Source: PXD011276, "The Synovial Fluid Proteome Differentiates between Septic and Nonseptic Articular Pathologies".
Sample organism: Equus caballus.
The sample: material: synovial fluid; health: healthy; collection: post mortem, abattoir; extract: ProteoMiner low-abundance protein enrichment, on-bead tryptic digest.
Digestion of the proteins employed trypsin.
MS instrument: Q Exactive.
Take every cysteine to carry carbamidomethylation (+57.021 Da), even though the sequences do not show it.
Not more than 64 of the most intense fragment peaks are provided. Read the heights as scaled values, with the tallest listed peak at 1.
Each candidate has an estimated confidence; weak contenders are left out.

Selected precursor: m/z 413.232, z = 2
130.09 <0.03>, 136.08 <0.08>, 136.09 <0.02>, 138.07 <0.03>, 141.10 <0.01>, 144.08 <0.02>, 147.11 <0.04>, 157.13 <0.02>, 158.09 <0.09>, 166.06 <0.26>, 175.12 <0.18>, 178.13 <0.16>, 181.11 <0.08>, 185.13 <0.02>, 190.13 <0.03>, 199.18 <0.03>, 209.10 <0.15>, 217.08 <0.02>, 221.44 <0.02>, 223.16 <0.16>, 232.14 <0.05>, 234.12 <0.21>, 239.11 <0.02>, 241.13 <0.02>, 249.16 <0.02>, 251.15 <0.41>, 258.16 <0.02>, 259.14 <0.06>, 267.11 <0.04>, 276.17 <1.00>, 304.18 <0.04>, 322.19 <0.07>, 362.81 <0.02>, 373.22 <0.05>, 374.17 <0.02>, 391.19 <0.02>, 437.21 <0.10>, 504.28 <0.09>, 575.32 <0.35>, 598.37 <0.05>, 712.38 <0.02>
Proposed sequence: LHALDTR
How sure: confident, 99%
Modifications: none | Molecular formula: C35H60N12O11 | Share of listed intensity explained: 70% | Backbone bonds with an ion: 6 of 6 | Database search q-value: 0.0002 | Taxon: Equus caballus | Observed mass: 824.449 Da | Stretches of unproven order: none
Identified fragments: internal AL-CO (157.13) | y1-NH3 (158.09) | y1 (175.12) | internal HA-CO (181.11) | internal AL (185.13) | internal HA (209.10) | internal DT (217.08) | a2 (223.16) | b2 (251.15) | y2-H2O (258.16) | y2-NH3 (259.14) | y2 (276.17) | b3-H2O (304.18) | b3 (322.19) | y3-NH3 (374.17) | y3 (391.19) | internal HALD (437.21) | y4 (504.28) | y5 (575.32) | y6 (712.38)